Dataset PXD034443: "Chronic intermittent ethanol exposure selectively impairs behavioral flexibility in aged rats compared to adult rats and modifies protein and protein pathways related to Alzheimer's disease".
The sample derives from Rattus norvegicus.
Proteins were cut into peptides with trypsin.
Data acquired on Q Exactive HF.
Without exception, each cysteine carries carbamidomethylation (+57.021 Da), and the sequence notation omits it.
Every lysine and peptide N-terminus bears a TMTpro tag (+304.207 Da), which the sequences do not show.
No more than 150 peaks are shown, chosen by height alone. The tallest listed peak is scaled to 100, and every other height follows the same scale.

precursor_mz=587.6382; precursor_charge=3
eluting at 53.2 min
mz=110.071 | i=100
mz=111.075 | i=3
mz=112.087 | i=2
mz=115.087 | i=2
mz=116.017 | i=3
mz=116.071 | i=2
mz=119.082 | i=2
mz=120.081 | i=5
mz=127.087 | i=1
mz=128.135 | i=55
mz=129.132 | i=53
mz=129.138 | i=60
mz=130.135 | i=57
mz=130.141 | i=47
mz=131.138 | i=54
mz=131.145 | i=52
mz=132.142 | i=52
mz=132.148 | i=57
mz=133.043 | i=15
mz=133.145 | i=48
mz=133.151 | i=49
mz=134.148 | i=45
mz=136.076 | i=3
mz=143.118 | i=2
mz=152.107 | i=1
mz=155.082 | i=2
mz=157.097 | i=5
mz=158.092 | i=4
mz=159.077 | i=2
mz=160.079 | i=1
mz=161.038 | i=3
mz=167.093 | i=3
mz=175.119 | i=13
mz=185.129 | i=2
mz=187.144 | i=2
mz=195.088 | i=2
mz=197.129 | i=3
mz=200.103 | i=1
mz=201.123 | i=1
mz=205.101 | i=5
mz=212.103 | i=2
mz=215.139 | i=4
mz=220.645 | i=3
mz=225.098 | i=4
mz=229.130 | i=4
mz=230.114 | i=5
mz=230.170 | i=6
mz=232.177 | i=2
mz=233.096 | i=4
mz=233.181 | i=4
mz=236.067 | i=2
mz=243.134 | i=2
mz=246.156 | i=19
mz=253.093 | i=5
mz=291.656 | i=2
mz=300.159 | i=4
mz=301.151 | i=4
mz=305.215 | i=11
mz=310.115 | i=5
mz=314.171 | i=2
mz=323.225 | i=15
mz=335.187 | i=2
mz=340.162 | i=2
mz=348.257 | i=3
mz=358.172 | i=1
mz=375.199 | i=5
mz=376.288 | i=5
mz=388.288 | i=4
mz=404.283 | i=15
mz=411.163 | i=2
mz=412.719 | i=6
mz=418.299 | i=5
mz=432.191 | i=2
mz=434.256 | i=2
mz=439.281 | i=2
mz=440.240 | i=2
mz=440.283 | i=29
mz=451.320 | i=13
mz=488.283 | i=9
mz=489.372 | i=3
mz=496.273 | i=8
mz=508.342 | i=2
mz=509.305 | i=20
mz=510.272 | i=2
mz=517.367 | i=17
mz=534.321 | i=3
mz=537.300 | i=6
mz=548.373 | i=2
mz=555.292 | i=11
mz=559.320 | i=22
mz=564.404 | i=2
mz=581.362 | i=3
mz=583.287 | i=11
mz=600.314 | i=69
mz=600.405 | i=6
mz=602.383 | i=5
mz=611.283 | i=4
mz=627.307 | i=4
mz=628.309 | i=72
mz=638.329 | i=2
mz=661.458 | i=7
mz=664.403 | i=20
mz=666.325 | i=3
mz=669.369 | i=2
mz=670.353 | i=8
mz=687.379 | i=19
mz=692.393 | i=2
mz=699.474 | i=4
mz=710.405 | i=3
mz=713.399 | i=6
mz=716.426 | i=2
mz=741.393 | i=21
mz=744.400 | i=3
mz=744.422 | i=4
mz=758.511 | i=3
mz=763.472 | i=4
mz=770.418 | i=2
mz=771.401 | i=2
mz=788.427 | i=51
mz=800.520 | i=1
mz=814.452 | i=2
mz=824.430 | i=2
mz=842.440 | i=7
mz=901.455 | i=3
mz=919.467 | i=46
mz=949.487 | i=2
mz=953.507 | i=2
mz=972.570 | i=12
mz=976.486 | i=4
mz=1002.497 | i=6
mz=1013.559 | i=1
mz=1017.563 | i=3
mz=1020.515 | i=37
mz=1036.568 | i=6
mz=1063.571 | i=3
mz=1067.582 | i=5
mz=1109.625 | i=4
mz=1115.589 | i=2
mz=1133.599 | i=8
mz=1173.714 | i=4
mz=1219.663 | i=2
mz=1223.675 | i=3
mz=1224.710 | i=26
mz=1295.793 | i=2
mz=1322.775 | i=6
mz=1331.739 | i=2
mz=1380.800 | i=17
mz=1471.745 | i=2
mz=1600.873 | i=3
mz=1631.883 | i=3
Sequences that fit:
- CYLTMTQALEAR (very high)
Mods: only the fixed ones
Error: +0.3 ppm
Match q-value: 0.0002
Neutral mass: 1759.893 Da
Residues whose order the peaks leave open: C1-Y2
Annotated peaks: 112.087 [imm(R-NH3)]; 128.135 [reporter ion]; 129.132 [reporter ion]; 129.138 [reporter ion]; 130.135 [reporter ion]; 130.141 [reporter ion]; 131.138 [reporter ion]; 131.145 [reporter ion]; 132.142 [reporter ion]; 132.148 [reporter ion]; 133.043 [imm(C(cam))]; 133.145 [reporter ion]; 133.151 [reporter ion]; 134.148 [reporter ion]; 136.076 [imm(Y)]; 158.092 [y1-NH3]; 175.119 [y1]; 185.129 [internal-AL]; 187.144 [internal-LT-CO]; 197.129 [internal-LT-H2O]; 200.103 [internal-QA]; 205.101 [internal-TM-CO]; 212.103 [internal-TQ-H2O]; 215.139 [internal-LT]; 229.130 [y2-NH3]; 230.114 [internal-TQ]; 233.096 [internal-TM]; 243.134 [internal-LE]; 246.156 [y2]; 301.151 [internal-TQA]; 305.215 [intact tag]; 314.171 [internal-ALE]; 335.187 [y6-H2O(2+)]; 358.172 [y3-NH3]; 375.199 [y3]; 432.191 [internal-MTQA]; 488.283 [y4]; 559.320 [y5]; 600.314 [a2]; 628.309 [b2]; 669.369 [y6-H2O]; 670.353 [y6-NH3]; 687.379 [y6]; 713.399 [a3]; 741.393 [b3]; 770.418 [y7-H2O]; 771.401 [y7-NH3]; 788.427 [y7]; 814.452 [a4]; 824.430 [b4-H2O]; 842.440 [b4]; 901.455 [y8-H2O]; 919.467 [y8]; 1002.497 [y9-H2O]; 1020.515 [y9]; 1115.589 [y10-H2O]; 1133.599 [y10]